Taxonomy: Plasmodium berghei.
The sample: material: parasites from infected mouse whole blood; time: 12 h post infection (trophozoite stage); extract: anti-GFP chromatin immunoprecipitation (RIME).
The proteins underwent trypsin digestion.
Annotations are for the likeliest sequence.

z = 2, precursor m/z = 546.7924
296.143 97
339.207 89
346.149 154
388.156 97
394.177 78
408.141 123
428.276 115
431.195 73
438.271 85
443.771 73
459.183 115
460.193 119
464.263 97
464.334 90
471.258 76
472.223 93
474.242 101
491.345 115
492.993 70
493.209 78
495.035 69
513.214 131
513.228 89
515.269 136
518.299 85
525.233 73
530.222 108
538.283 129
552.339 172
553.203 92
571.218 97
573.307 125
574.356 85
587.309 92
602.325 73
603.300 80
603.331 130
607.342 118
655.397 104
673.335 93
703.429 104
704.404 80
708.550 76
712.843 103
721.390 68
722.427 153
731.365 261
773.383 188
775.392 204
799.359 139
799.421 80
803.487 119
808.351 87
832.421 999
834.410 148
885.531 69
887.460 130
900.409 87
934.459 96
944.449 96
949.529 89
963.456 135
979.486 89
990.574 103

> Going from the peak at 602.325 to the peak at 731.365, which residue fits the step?
The distance between the peaks is 129.040, which fits the residue mass of glutamate (E), 129.043.

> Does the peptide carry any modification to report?
The answer is no.

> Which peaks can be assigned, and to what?
602.325,y5
731.365,y6 +E
979.486,y8 +FT
832.421,b7
471.258,y4-NH3
538.283,precursor-NH3++
459.183,TENN internal

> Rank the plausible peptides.
  LFTENNINK	0.98

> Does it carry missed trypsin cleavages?
Missed cleavages: none.

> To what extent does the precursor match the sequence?
+8.3 ppm, based on a calculated m/z of 546.7878.